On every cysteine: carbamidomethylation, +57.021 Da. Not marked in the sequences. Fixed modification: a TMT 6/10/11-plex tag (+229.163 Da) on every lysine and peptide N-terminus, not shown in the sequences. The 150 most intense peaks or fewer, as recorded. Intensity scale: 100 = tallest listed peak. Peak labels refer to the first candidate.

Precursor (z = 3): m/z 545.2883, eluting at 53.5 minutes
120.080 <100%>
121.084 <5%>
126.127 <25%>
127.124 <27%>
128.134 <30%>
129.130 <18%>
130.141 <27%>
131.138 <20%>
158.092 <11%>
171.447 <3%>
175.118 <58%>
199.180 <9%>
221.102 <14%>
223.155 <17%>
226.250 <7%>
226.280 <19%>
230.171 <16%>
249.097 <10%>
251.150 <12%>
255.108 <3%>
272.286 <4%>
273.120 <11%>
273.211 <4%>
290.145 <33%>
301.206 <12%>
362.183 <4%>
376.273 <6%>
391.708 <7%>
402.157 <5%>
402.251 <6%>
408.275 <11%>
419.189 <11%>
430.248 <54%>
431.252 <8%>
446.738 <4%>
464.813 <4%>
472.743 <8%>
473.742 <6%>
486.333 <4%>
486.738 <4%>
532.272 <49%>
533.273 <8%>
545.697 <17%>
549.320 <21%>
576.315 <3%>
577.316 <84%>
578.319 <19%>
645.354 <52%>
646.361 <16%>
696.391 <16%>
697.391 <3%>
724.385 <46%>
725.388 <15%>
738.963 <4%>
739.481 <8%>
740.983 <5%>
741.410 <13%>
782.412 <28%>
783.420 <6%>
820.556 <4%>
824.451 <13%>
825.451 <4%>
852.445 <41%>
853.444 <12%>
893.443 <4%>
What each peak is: 175.118 -> y1 +R; 290.145 -> y2 +D; 419.189 -> y3 +E; 532.272 -> y4 +I; 645.354 -> y5 +L; 782.412 -> y6 +H; 391.708 -> y6++; 301.206 -> b1 +A; 430.248 -> b2 +E; 577.316 -> b3 +F; 724.385 -> b4 +F; 852.445 -> b5 +Q; 158.092 -> y1-NH3; 273.120 -> y2-NH3; 402.157 -> y3-NH3; 893.443 -> y7-NH3; 446.738 -> y7-H2O++; 486.738 -> b6-NH3++; 273.211 -> a1; 402.251 -> a2; 549.320 -> a3; 696.391 -> a4; 824.451 -> a5; 223.155 -> internal-HL-CO; 251.150 -> internal-HL; 120.080 -> imm(F); 230.171 -> cleaved tag; 126.127 -> tag reporter; 127.124 -> tag reporter; 128.134 -> tag reporter; 129.130 -> tag reporter; 130.141 -> tag reporter; 131.138 -> tag reporter; 121.084 -> imm(F) isotope; 431.252 -> b2 isotope; 533.273 -> y4 isotope; 578.319 -> b3 isotope; 646.361 -> y5 isotope; 697.391 -> a4 isotope; 725.388 -> b4 isotope; 783.420 -> y6 isotope; 825.451 -> a5 isotope; 853.444 -> b5 isotope
Candidate peptides:
  AEFFQHLIEDR [almost certain]
Theoretical neutral mass: 1632.8463 Da
Intensity explained: 85%
Bond coverage: 10 of 10
From protein: Protein transport protein Sec24B (SEC24B, O95487)
Protein positions: 1238-1248
Protein's organism: Homo sapiens
Measured neutral mass: 1632.843 Da
Order not shown by the fragments: none

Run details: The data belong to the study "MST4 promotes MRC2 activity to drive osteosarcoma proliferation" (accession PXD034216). The sample was obtained from Homo sapiens. The sample: strain: SaOS-2; material: osteosarcoma cells; tmt mix: MST4 overexpression and empty vector control, three replicates each. The digest was prepared with trypsin. Spectra were recorded on Orbitrap Fusion using HCD fragmentation.